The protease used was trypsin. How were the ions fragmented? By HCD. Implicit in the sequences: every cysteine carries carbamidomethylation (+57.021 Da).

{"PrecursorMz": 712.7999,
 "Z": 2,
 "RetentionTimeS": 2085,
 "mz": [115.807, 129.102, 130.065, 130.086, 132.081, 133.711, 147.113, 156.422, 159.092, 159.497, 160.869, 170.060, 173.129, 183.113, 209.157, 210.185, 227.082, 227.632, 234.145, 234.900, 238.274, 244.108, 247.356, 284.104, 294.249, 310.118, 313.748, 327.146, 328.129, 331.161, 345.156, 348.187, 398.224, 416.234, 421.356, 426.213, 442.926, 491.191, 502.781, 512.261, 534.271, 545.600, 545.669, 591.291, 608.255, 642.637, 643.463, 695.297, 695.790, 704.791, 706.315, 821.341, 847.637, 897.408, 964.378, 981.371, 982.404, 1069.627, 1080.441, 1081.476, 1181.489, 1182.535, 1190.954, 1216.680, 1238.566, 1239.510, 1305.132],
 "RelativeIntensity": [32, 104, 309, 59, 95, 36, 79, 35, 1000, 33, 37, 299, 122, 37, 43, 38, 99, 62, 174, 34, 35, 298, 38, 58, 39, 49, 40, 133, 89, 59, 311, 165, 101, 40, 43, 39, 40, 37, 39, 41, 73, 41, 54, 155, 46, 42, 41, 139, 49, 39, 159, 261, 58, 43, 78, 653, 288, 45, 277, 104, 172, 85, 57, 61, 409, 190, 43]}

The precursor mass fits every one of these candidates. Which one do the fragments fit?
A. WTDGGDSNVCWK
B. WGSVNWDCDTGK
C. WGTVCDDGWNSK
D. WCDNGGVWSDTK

The answer is C. Matched b and y fragment ions: 1 for A, 3 for B, 13 for C and 1 for D.

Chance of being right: 0.99
Assignments:
147.113	y1
234.145	y2
348.187	y3
534.271	y4
591.291	y5
706.315	y6
821.341	y7
981.371	y8
491.191	y8 2+
1080.441	y9
1181.489	y10
244.108	b2
345.156	b3
129.102	y1-H2O
130.086	y1-NH3
331.161	y3-NH3
327.146	b3-H2O
426.213	b4-H2O
159.092	W immonium